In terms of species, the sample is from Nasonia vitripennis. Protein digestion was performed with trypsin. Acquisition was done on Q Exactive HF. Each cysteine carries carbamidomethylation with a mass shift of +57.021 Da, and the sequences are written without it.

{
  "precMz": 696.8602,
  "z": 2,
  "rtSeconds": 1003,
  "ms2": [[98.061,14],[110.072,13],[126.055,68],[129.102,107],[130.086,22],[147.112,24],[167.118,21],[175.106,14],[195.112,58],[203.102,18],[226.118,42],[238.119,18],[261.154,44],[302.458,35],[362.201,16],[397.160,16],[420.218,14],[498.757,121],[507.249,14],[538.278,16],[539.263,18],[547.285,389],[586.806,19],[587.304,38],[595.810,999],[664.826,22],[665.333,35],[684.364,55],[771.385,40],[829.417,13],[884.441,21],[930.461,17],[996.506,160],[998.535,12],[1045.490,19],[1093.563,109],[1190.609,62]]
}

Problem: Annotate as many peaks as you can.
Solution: 595.810 (y12^2+); 547.285 (y11^2+); 996.506 (y10); 498.757 (y10^2+); 1093.563 (y11); 129.102 (y1-18); 1190.609 (y12); 195.112 (PP internal); 684.364 (y7); 261.154 (y2); 226.118 (PQ internal); 771.385 (y8); 587.304 (y6); 147.112 (y1); 130.086 (y1-17); 167.118 (PP-28 internal); 586.806 (y12-18^2+); 203.102 (b2); 538.278 (y11-18^2+); 362.201 (y3); 175.106 (a2)

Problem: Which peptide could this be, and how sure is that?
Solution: {"TTPPPQSPGPATNK": 0.99}

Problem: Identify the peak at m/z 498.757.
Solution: That's y10^2+ at m/z 498.757, in other words the last 10 residues (PQSPGPATNK), charge 2+.